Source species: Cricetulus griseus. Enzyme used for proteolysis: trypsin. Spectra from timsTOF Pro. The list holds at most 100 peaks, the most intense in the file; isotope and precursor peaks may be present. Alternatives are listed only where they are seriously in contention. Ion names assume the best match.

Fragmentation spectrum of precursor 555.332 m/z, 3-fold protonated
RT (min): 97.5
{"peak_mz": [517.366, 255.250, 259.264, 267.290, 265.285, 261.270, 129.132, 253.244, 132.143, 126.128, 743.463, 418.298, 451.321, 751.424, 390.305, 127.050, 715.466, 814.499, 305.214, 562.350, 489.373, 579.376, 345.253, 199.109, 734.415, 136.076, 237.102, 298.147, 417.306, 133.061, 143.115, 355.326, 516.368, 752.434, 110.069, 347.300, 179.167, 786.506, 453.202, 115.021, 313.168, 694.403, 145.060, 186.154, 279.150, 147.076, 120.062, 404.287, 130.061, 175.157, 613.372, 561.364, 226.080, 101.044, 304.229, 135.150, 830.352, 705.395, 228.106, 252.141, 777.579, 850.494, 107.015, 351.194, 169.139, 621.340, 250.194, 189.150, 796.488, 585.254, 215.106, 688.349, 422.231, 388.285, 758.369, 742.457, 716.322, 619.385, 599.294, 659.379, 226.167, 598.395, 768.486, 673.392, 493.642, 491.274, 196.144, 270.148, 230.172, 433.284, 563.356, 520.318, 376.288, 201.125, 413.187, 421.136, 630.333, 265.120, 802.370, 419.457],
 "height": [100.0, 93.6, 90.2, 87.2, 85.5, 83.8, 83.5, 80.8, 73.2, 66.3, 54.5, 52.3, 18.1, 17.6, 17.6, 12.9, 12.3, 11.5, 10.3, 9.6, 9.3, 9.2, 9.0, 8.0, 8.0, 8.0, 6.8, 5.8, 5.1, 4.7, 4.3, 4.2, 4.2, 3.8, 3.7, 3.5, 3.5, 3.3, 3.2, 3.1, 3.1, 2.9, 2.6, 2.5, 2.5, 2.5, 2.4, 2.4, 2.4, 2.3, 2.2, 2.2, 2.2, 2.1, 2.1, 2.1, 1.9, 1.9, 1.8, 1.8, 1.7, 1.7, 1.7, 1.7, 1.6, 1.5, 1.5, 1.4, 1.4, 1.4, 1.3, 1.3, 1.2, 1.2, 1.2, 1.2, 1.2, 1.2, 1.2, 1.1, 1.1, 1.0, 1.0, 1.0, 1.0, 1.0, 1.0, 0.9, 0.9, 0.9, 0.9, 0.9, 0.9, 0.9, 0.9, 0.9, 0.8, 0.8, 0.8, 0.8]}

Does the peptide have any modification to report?
Yes. On the peptide: a TMTpro tag on the N-terminus and a TMTpro tag on K10.

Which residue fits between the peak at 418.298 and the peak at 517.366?
Between the peaks lies a gap of 99.068, matching valine (V), for which the residue mass is 99.068.

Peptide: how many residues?
Number of residues: 10.

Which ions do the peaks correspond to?
517.366 b2+, 129.132 tag reporter, 132.143 tag reporter, 126.128 tag reporter, 743.463 b4+, 418.298 b1+, 451.321 y1+, 751.424 y4+, 390.305 a1+, 715.466 a4+, 814.499 b5+, 305.214 whole tag, 562.350 y2-NH3+, 489.373 a2+, 579.376 y2+, 752.434 y4+ isotope, 786.506 a5+, 694.403 y3+, 561.364 y2-H2O+, 135.150 tag reporter, 850.494 y5+, 796.488 b5-H2O+, 226.167 y1++, 563.356 y2-NH3+ isotope

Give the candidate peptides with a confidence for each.
1. (tmtpro)-LVPEAVGDQK(tmtpro) (high, 99%)

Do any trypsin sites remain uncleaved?
None were missed.

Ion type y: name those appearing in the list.
y1, y2, y3, y4 and y5.

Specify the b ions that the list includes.
b1, b2, b4 and b5.

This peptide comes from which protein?
Cysteine--tRNA ligase, cytoplasmic (Cars1, A0A8C2MNF9), residues 369 to 378 (shared; other genes: 1).